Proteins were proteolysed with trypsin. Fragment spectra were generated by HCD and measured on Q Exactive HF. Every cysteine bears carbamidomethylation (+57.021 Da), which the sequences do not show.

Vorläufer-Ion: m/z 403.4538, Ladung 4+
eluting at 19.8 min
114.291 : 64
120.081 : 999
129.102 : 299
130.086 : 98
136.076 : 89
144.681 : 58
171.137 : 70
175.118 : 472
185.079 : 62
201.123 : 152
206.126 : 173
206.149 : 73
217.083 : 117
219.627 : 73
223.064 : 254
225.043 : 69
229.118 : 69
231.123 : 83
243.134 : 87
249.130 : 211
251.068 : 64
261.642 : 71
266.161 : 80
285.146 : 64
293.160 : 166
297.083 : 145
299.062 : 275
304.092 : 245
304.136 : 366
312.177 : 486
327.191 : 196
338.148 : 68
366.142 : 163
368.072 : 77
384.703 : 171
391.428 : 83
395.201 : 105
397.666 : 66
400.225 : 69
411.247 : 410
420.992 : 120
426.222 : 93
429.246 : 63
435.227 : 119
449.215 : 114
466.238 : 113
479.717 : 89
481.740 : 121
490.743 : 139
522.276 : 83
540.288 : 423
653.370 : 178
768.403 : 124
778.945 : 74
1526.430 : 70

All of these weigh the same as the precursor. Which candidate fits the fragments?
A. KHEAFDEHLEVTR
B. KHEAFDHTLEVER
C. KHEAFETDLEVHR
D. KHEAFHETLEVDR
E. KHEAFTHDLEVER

Result: C, KHEAFETDLEVHR. Matched b and y ions by option: 5 for A, 5 for B, 15 for C, 5 for D and 5 for E.

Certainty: 99%
Fragment matches:
120.081  imm(F)
312.177  y_2
175.118  y_1
540.288  y_4
411.247  y_3
249.130  b_2-17
327.191  y_5^2+
653.370  y_5
206.126  y_3^2+
384.703  y_6^2+
201.123  internal-DL-28
490.743  y_8-18^2+
768.403  y_6
435.227  y_7^2+
217.083  internal-TD
449.215  y_11^3+
466.238  b_4
395.201  b_3
426.222  y_7-18^2+
479.717  b_8^2+
243.134  internal-LE
522.276  y_4-18
266.161  b_2
261.642  y_4-18^2+
229.118  internal-DL
338.148  internal-HEA